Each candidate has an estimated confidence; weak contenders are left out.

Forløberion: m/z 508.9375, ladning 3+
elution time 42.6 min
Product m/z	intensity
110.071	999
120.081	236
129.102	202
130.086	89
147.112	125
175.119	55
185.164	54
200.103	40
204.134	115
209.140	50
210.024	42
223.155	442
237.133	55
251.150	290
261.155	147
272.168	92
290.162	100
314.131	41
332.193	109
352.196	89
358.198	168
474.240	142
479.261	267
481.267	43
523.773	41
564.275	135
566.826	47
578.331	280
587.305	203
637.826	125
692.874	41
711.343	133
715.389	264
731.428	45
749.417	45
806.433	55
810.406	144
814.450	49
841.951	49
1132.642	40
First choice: HITPDFVHVFAGGK
Match probability: 0.99
Modified residues: none | Theoretical neutral mass: 1523.7885 Da | Matched intensity: 88% | Backbone bonds with an ion: 11 of 13 | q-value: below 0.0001 | Protein: Fe-S cluster assembly ATP-binding protein (RAM_14390, A0A9R0U870) | Protein positions: 213-226 | Organism: Amycolatopsis mediterranei | Order taken from the database: H1-I2, P4-D5
Assignments:
110.07 → immonium H
120.08 → immonium F
129.10 → y1-H2O
130.09 → y1-NH3
147.11 → y1
204.13 → y2
209.14 → internal VH-CO
223.16 → a2
237.13 → internal VH
251.15 → b2
261.16 → y3
314.13 → internal TPD
332.19 → y4
352.20 → b3
358.20 → y7^2
474.24 → b8^2
479.26 → y5
481.27 → y9^2
523.77 → b9^2
564.28 → b5
578.33 → y6
587.31 → y11^2
637.83 → y12^2
711.34 → b6
715.39 → y7
810.41 → b7
814.45 → y8

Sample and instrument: Species sampled: Amycolatopsis mediterranei S699. The sample: material: cells. The protein sample was treated with trypsin for digestion. For these measurements the instrument was Q Exactive.